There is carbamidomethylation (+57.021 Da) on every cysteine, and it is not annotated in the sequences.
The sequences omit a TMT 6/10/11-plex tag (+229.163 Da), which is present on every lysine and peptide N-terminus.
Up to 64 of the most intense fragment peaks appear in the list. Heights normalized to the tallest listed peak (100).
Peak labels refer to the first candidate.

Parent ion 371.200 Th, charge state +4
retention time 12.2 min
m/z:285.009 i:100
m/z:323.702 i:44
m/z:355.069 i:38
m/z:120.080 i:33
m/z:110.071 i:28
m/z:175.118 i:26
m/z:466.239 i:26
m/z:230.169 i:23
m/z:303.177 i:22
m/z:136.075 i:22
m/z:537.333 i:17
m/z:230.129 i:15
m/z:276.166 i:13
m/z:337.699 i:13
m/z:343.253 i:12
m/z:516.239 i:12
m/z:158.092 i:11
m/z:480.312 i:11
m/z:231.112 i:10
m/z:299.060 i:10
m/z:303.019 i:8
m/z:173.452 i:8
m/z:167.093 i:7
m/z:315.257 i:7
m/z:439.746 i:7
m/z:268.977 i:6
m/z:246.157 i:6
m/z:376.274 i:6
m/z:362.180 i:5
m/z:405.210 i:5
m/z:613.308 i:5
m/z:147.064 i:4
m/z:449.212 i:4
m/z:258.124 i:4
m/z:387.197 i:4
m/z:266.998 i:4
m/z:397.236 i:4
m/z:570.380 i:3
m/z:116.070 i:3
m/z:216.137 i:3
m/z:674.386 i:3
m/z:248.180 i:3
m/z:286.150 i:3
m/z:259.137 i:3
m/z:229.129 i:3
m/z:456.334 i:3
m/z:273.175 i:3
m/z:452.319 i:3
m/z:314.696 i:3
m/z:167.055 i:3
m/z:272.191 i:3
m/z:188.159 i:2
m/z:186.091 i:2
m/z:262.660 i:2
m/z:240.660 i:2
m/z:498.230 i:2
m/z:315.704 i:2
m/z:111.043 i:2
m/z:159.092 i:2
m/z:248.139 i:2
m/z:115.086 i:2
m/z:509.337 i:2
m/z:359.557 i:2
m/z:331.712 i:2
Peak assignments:
mz,ion
175.118,y1 +R
276.166,y2 +T
405.210,y3 +E
343.253,b1 +I
480.312,b2 +H
240.660,b2(2+)
537.333,b3 +G
674.386,b4 +H
337.699,b4(2+)
439.746,b6(2+) +FG
158.092,y1-NH3
259.137,y2-NH3
387.197,y3-H2O
516.239,y4-NH3
315.257,a1
452.319,a2
509.337,a3
110.071,H immonium
120.080,F immonium
230.169,intact tag
Plausible peptides:
1. IHGHFGAQETR | high
Modifications: only the fixed ones
Formula: C62[13C]4H101N20[15N]O18
Calculated mass: 1480.7738 Da
Backbone bonds with an ion: 8 of 10
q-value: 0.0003
Observed mass: 1480.771 Da

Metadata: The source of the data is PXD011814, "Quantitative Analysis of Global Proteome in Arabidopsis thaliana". Sample species: Arabidopsis thaliana. Sample conditions: material: seedling. The protease here was trypsin. The instrument in this experiment was Q Exactive; ions were fragmented by HCD.